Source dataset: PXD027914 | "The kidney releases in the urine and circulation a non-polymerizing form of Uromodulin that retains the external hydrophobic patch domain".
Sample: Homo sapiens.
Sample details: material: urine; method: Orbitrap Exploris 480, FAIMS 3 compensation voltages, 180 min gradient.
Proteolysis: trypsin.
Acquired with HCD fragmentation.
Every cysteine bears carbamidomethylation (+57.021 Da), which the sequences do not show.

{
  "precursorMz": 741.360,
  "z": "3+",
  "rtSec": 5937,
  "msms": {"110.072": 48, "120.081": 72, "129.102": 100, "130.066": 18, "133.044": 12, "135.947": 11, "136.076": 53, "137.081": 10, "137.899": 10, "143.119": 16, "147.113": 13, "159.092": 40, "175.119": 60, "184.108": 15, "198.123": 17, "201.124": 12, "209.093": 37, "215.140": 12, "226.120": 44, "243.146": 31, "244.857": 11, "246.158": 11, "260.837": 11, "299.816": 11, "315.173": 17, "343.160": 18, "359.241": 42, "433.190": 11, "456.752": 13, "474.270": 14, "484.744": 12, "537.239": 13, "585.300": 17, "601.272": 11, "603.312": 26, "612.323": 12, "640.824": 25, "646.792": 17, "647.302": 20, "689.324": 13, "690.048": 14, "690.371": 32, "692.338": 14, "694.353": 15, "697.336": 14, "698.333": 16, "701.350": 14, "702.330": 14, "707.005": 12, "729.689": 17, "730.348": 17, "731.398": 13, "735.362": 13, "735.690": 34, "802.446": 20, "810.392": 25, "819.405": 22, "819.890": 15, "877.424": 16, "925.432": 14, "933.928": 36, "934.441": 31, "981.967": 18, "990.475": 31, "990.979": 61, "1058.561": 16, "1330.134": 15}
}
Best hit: NKLNDLEDALQQAKEDLAR with a calcium ion in place of two protons (+37.947 Da) (unlocalised)
Match probability: 0.90
Alternative assignments: n/a
Measured neutral mass: 2221.058 Da
Interpreted peaks: 175.12: y1; 226.12: b2-NH3; 243.15: b2; 246.16: y2; 343.16: internal LND; 359.24: y3; 456.75: y8-H2O++; 474.27: y4; 585.30: b5; 603.31: y5; 646.79: b11++; 689.32: y12-H2O++; 698.33: y12++; 731.40: y6; 735.36: precursor-H2O+++; 735.69: precursor-NH3+++; 802.45: y7; 810.39: b14++; 819.41: y14++; 933.93: y16++; 981.97: y17-NH3++; 990.48: y17++; 990.98: y17++ 13C; 1058.56: y9